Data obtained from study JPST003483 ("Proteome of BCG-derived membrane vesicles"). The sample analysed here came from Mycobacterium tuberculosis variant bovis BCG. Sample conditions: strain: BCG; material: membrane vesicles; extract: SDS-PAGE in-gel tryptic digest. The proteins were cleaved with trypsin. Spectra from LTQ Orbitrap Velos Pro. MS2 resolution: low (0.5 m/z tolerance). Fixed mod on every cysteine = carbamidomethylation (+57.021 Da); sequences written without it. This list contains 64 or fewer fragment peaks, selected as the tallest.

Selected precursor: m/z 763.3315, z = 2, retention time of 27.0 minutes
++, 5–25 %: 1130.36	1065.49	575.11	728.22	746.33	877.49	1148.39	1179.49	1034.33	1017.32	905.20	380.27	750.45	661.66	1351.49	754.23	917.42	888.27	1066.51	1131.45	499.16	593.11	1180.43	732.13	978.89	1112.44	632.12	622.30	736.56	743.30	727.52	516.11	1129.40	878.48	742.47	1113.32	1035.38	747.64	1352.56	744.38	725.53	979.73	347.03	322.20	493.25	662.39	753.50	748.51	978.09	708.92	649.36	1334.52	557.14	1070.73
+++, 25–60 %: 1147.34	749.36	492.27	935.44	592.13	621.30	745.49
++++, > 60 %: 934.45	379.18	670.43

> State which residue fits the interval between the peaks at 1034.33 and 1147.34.
Between the peaks lies a gap of 113.01, matching leucine or isoleucine (L/I), for which the residue mass is 113.08.

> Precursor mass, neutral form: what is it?
1524.648 Da. Working: subtract the proton mass 1.00728 from the m/z, then multiply by 2.

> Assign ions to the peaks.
{"322.20": "y2", "379.18": "y3", "492.27": "y4", "621.30": "y5", "749.36": "y6", "877.49": "y7", "934.45": "y8", "1065.49": "y9", "1179.49": "y10", "670.43": "y11++", "347.03": "b3", "592.13": "b5", "905.20": "b8", "1034.33": "b9", "1147.34": "b10", "1351.49": "b12", "917.42": "y8-NH3", "575.11": "b5-NH3", "632.12": "b6-NH3", "888.27": "b8-NH3", "1017.32": "b9-NH3", "1129.40": "b10-H2O", "1130.36": "b10-NH3", "1334.52": "b12-NH3", "754.23": "precursor-H2O++", "380.27": "y3 M+1", "493.25": "y4 M+1", "593.11": "b5 M+1", "622.30": "y5 M+1", "750.45": "y6 M+1", "878.48": "y7 M+1", "935.44": "y8 M+1", "1035.38": "b9 M+1", "1066.51": "y9 M+1", "1131.45": "b10-NH3 M+1", "1148.39": "b10 M+1", "1180.43": "y10 M+1", "1352.56": "b12 M+1"}

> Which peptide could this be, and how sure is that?
- GECNMGQQEIGFR: 0.99

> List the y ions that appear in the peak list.
y2, y3, y4, y5, y6, y7, y8, y9, y10 and y11.